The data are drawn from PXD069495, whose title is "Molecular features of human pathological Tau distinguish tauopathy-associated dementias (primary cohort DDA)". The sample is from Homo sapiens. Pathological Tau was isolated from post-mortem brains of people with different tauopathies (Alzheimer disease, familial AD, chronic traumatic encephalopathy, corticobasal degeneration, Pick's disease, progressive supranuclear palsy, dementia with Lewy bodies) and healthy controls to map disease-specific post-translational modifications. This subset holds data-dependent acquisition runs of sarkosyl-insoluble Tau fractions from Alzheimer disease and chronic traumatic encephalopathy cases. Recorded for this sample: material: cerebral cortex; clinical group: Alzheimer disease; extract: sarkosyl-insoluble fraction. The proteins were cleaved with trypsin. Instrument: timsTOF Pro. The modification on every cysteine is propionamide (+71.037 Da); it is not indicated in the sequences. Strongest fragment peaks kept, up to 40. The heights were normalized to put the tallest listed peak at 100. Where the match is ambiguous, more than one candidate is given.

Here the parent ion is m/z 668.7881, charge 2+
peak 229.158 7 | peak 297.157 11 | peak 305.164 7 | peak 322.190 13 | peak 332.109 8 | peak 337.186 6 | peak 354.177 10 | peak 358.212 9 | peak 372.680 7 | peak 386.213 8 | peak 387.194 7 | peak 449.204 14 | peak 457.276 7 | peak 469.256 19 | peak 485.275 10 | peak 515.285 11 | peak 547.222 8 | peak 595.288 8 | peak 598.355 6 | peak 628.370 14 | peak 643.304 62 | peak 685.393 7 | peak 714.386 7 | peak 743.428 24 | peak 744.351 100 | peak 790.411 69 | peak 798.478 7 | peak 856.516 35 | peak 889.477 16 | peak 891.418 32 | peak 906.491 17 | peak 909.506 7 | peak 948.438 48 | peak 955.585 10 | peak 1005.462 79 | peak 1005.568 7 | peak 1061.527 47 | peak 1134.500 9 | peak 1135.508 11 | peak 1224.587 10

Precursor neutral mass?
Neutral mass = 2 × (m/z − 1.00728) = 1335.562 Da.

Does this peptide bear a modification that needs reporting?
No, none to report.

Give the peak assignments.
305.164 = y2-NH3 | 322.190 = y2 | 332.109 = b3 | 372.680 = y5 2+ | 469.256 = y3 | 643.304 = y4 | 744.351 = y5 | 891.418 = y6 | 948.438 = y7 | 1005.462 = y8 | 1134.500 = y9 | 1135.508 = y9 13C

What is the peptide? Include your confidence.
SDEGGFTCFFR
Probability: 99%

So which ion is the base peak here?
It is y5 at m/z 744.351: the last 5 residues (TCFFR), charge 1+.

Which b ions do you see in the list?
b3.